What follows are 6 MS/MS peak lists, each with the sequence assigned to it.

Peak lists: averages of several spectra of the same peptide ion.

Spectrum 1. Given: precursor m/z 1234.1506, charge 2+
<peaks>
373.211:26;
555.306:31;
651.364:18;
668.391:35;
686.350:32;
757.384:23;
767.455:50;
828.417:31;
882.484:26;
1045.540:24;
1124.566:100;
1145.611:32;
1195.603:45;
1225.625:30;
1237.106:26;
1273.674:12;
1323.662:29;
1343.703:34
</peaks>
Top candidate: QALLELVDYVQAPAQAAGANAPTR [almost certain, 99%]
Annotation:
- y3, 373.211
- y7, 686.350
- y8, 757.384
- y9, 828.417
- y12, 1124.566
- y13, 1195.603
- y14, 1323.662
- b5, 555.306
- b6, 668.391
- b7, 767.455
- b8, 882.484
- b9, 1045.540
- b12, 1343.703
- b6-NH3, 651.364
- precursor-NH3^2+, 1225.625

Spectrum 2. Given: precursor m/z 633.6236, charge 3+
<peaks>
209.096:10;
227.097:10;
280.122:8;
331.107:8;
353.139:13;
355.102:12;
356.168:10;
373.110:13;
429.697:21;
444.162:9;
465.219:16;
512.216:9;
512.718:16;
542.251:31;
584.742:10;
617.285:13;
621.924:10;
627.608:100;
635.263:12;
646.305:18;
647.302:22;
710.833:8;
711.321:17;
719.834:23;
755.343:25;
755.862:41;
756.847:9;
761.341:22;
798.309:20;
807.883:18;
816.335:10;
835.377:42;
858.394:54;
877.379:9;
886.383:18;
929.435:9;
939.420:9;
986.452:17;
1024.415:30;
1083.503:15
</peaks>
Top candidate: QTC[+57.0215]AFAHPGAPNQTNER [almost certain, 99%]
Annotation:
- y5, 647.302
- y6, 761.341
- y7, 858.394
- y7^2+, 429.697
- y8, 929.435
- y8^2+, 465.219
- y9, 986.452
- y10, 1083.503
- y10^2+, 542.251
- y12^2+, 646.305
- y13^2+, 719.834
- y14^2+, 755.343
- y15^2+, 835.377
- b7, 816.335
- y13-H2O^2+, 710.833
- y13-NH3^2+, 711.321
- y16-NH3^2+, 877.379
- b3-NH3, 373.110
- b10-NH3, 1024.415
- b10-H2O^2+, 512.216
- b10-NH3^2+, 512.718
- precursor-H2O^3+, 627.608
- internal FAH, 356.168

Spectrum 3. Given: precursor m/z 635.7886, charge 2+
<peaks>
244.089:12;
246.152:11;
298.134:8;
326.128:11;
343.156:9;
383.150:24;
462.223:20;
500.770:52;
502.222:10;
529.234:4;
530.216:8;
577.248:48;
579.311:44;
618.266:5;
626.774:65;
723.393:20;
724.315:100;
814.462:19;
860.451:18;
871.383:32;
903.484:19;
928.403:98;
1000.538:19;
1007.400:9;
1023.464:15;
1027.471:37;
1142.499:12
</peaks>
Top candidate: QDVGFFDTDAR [almost certain, 99%]
Annotation:
- y2, 246.152
- y4, 462.223
- y5, 577.248
- y6, 724.315
- y7, 871.383
- y8, 928.403
- y9, 1027.471
- y10, 1142.499
- b2, 244.089
- b3, 343.156
- b3-NH3, 326.128
- b4-NH3, 383.150
- b5-H2O, 529.234
- b5-NH3, 530.216
- b9-H2O, 1007.400
- precursor-H2O^2+, 626.774

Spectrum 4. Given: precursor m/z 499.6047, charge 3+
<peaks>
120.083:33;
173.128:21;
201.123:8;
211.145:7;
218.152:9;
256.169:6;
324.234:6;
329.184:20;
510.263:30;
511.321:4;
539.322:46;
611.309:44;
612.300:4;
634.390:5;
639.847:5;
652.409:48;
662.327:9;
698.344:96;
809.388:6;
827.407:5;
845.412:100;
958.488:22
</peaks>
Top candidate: SLQPIIFSTYEAK [almost certain, 99%]
Annotation:
- y2, 218.152
- y4, 510.263
- y5, 611.309
- y6, 698.344
- y7, 845.412
- y8, 958.488
- b2, 201.123
- b3, 329.184
- b5, 539.322
- b6, 652.409
- y7-H2O, 827.407
- y11-H2O^2+, 639.847
- b6-H2O, 634.390
- a2, 173.128
- a5, 511.321
- internal PI, 211.145
- internal PII, 324.234
- immonium F, 120.083

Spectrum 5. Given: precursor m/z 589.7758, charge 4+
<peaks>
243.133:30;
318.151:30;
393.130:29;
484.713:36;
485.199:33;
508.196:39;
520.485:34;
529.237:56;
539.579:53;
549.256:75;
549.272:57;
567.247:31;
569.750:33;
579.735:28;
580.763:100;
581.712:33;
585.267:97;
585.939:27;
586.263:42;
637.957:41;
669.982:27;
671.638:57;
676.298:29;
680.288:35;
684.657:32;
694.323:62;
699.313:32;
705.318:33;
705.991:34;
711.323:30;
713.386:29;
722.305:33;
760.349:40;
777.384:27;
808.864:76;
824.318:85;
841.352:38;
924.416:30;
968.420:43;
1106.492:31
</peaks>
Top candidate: QNTTASHPDVLSHGAEFDHHR [highly likely, 90%]
Annotation:
- y5, 711.323
- y8, 968.420
- y8^2+, 484.713
- y13^2+, 760.349
- y14^2+, 808.864
- y14^3+, 539.579
- y15^3+, 585.267
- y17^3+, 637.957
- y18^3+, 671.638
- y19^3+, 705.318
- y19^4+, 529.237
- b16^3+, 549.256
- y12-NH3^2+, 694.323
- b7-H2O, 722.305

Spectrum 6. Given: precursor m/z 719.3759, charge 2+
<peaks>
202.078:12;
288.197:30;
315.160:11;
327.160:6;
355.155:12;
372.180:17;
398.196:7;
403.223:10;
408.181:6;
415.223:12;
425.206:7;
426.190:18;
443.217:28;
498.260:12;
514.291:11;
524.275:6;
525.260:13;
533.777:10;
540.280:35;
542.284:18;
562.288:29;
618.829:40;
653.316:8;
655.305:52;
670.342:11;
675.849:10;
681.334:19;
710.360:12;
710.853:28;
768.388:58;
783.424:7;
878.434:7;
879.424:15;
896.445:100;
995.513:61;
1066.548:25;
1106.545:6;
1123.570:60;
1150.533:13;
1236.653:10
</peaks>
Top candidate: SNLGAVQIDHDLR [almost certain, 99%]
Annotation:
- y2, 288.197
- y3, 403.223
- y4, 540.280
- y5, 655.305
- y6, 768.388
- y7, 896.445
- y8, 995.513
- y8^2+, 498.260
- y9, 1066.548
- y9^2+, 533.777
- y10, 1123.570
- y10^2+, 562.288
- y11, 1236.653
- y11^2+, 618.829
- y12^2+, 675.849
- b2, 202.078
- b3, 315.160
- b4, 372.180
- b5, 443.217
- b6, 542.284
- b7, 670.342
- b8, 783.424
- b11, 1150.533
- y7-H2O, 878.434
- y7-NH3, 879.424
- y10-NH3, 1106.545
- b4-NH3, 355.155
- b5-H2O, 425.206
- b5-NH3, 426.190
- b6-H2O, 524.275
- b6-NH3, 525.260
- b7-NH3, 653.316
- a5, 415.223
- a6, 514.291
- precursor-H2O^2+, 710.360
- precursor-NH3^2+, 710.853

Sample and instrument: The origin of the sample is Zea mays. The spectra were recorded with CID fragmentation.